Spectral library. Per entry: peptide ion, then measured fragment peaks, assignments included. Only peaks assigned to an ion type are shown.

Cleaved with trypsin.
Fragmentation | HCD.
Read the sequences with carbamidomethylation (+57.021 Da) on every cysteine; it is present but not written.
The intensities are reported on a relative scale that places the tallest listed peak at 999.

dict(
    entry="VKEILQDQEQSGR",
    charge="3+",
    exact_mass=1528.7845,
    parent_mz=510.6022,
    data=[(175.118, 126, "y1"), (215.115, 123, "y2-NH3"), (215.138, 130, "internal EI-CO"), (228.170, 121, "b2"), (232.140, 276, "y2"), (242.149, 110, "internal LQ"), (243.133, 73, "internal EI"), (244.092, 292, "internal QD"), (319.171, 565, "y3"), (343.665, 101, "y6-H2O 2+"), (356.217, 78, "b6 2+"), (371.229, 85, "internal KEI"), (429.219, 98, "y4-H2O"), (430.200, 193, "y4-NH3"), (447.229, 787, "y4"), (470.295, 311, "b4"), (576.273, 999, "y5"), (583.378, 324, "b5"), (687.303, 468, "y6-NH3"), (704.330, 292, "y6"), (715.870, 88, "y12 2+"), (819.356, 577, "y7"), (826.466, 118, "b7"), (947.424, 120, "y8")]
)
ID confidence: 0.99

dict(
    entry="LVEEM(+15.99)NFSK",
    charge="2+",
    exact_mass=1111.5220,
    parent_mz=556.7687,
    data=[(120.081, 42, "immonium F"), (129.102, 133, "y1-H2O"), (130.086, 52, "y1-NH3"), (147.113, 78, "y1"), (185.165, 999, "a2"), (201.123, 85, "internal VE-CO"), (213.160, 284, "b2"), (229.118, 43, "internal VE"), (234.145, 91, "y2"), (262.085, 13, "internal M(+15.99)N"), (363.199, 34, "y3-H2O"), (381.212, 59, "y3"), (495.257, 67, "y4"), (578.293, 41, "y5-CH4SO"), (642.294, 95, "y5"), (707.337, 71, "y6-CH4SO"), (753.323, 34, "y6-H2O"), (771.335, 155, "y6"), (836.378, 407, "y7-CH4SO"), (882.364, 131, "y7-H2O"), (900.377, 697, "y7"), (935.453, 88, "y8-CH4SO"), (999.449, 135, "y8")]
)
ID confidence: 0.99

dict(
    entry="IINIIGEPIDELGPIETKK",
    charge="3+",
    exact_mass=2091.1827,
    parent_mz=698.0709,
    data=[(129.102, 559, "y1-H2O"), (147.113, 199, "y1"), (171.113, 129, "internal IG"), (183.149, 194, "internal PI-CO"), (199.180, 999, "a2"), (200.139, 606, "internal IN-CO"), (211.144, 148, "internal PI"), (227.102, 96, "internal EP"), (227.175, 476, "b2"), (228.134, 648, "internal IN"), (300.156, 94, "internal IGE"), (326.170, 146, "internal PID"), (341.218, 774, "b3"), (398.240, 110, "internal NIIG"), (426.306, 114, "a4"), (454.302, 176, "b4"), (455.213, 97, "internal EPID"), (670.377, 742, "y12 2+"), (715.437, 141, "y6"), (763.412, 250, "y14 2+"), (772.457, 432, "y7"), (819.950, 364, "y15 2+"), (876.494, 110, "y16 2+"), (1014.583, 160, "y9"), (1129.607, 280, "y10"), (1339.747, 523, "y12"), (1525.809, 179, "y14")]
)
ID confidence: 0.99

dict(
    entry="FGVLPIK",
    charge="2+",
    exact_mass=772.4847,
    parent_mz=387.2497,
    data=[(120.081, 999, "immonium F"), (129.102, 92, "y1-H2O"), (130.086, 56, "y1-NH3"), (147.113, 138, "y1"), (177.102, 80, "a2"), (183.149, 88, "internal LP-CO"), (185.164, 24, "internal VL-CO"), (205.097, 132, "b2"), (211.144, 93, "internal LP"), (213.160, 17, "internal VL"), (260.197, 29, "y2"), (270.180, 21, "internal GVL"), (304.165, 57, "b3"), (310.212, 12, "internal VLP"), (324.228, 18, "internal LPI"), (339.238, 28, "y3-H2O"), (357.249, 471, "y3"), (367.235, 25, "internal GVLP"), (417.253, 13, "b4"), (452.324, 19, "y4-H2O"), (470.333, 146, "y4"), (569.402, 88, "y5"), (626.423, 408, "y6")]
)
ID confidence: 0.99

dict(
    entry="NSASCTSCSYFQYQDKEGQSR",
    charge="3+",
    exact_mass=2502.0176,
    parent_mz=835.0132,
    data=[(120.081, 99, "immonium F"), (133.043, 110, "immonium C(cam)"), (136.076, 132, "immonium Y"), (159.077, 126, "internal SA"), (174.087, 392, "a2"), (175.120, 103, "y1"), (184.071, 120, "b2-H2O"), (185.055, 114, "b2-NH3"), (202.082, 952, "b2"), (245.124, 93, "a3"), (248.070, 136, "internal SC"), (255.109, 229, "b3-H2O"), (256.092, 169, "b3-NH3"), (262.151, 81, "y2"), (273.119, 443, "b3"), (315.128, 90, "internal EGQ"), (342.139, 111, "b4-H2O"), (360.152, 121, "b4"), (447.231, 297, "y4"), (555.763, 123, "y9 2+"), (576.277, 181, "y5"), (611.278, 81, "y10-NH3 2+"), (619.792, 87, "y10 2+"), (693.324, 209, "y11 2+"), (704.367, 330, "y6"), (774.855, 170, "y12 2+"), (818.376, 318, "y13 2+"), (819.393, 309, "y7"), (898.389, 391, "y14 2+"), (933.390, 94, "y15-NH3 2+"), (941.906, 850, "y15 2+"), (947.452, 241, "y8"), (983.423, 86, "y16-H2O 2+"), (992.430, 813, "y16 2+"), (1063.925, 83, "y17-NH3 2+"), (1072.443, 546, "y17 2+"), (1107.452, 150, "y18-NH3 2+"), (1110.517, 365, "y9"), (1115.965, 999, "y18 2+"), (1151.484, 394, "y19 2+"), (1238.576, 264, "y10"), (1385.640, 288, "y11"), (1548.712, 88, "y12"), (1635.733, 97, "y13")]
)
ID confidence: 0.99

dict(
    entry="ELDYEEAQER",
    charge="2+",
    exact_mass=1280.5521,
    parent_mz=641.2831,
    data=[(136.076, 867, "immonium Y"), (175.119, 205, "y1"), (201.123, 44, "internal LD-CO"), (215.139, 805, "a2"), (225.123, 327, "b2-H2O"), (229.118, 47, "internal LD"), (241.081, 28, "internal EE-H2O"), (243.133, 126, "b2"), (251.102, 292, "internal DY-CO"), (259.091, 49, "internal EE"), (265.118, 68, "internal YE-CO"), (279.097, 97, "internal DY"), (287.134, 28, "y2-NH3"), (293.113, 145, "internal YE"), (304.161, 120, "y2"), (340.149, 288, "b3-H2O"), (358.161, 102, "b3"), (408.139, 59, "internal DYE"), (415.194, 44, "y3-NH3"), (422.156, 42, "internal YEE"), (432.219, 190, "y3"), (462.707, 28, "y7 2+"), (486.231, 28, "y4-NH3"), (503.259, 481, "y4"), (614.290, 71, "y5-H2O"), (615.275, 45, "y5-NH3"), (632.299, 908, "y5"), (743.328, 176, "y6-H2O"), (761.341, 930, "y6"), (907.380, 15, "y7-NH3"), (924.405, 586, "y7"), (1021.422, 44, "y8-H2O"), (1022.405, 50, "y8-NH3"), (1039.430, 999, "y8")]
)
ID confidence: 0.99